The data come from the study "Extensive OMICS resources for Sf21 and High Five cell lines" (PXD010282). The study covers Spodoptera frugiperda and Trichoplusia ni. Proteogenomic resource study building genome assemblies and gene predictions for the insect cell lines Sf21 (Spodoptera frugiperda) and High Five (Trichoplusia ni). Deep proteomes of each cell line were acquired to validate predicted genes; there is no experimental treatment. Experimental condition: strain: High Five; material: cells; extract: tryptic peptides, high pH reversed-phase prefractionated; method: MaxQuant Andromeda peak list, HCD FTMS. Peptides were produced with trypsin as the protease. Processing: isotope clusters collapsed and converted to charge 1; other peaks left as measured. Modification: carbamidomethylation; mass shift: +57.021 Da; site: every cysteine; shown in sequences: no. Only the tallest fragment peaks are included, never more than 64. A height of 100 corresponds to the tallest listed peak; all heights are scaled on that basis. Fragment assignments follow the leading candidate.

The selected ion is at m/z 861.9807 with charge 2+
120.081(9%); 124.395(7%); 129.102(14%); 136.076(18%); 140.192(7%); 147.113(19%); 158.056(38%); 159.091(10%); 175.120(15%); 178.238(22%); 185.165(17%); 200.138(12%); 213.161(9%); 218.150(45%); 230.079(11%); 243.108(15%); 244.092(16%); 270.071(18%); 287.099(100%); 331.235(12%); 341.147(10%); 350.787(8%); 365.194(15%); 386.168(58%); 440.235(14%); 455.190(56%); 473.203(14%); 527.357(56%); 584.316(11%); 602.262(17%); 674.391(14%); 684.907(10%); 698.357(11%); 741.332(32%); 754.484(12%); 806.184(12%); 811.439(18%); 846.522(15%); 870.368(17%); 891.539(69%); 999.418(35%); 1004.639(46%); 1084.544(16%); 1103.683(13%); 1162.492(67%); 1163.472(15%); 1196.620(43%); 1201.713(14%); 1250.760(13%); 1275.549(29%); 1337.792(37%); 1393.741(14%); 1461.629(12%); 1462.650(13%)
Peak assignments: 147.113 (y1), 218.150 (y2), 331.235 (y3), 527.357 (y5), 754.484 (y7), 891.539 (y8), 1004.639 (y9), 1103.683 (y10), 1250.760 (y11), 1337.792 (y12), 158.056 (b1), 287.099 (b2), 386.168 (b3), 473.203 (b4), 1196.620 (b10), 129.102 (y1-H2O), 200.138 (y2-H2O), 270.071 (b2-NH3), 455.190 (b4-H2O), 602.262 (b5-H2O), 185.165 (VI-CO internal), 213.161 (VI internal), 365.194 (IHN internal), 120.081 (immonium F)
ID: [+43.0058]-NEVSFVIHNLPVIAK (90%)
PTMs: carbamylation on the N-terminus | Calculated mass: 1721.9465 Da | Precursor mass error: +0.2 ppm | Share of listed intensity explained: 59% | Backbone bonds with an ion: 12 of 14 | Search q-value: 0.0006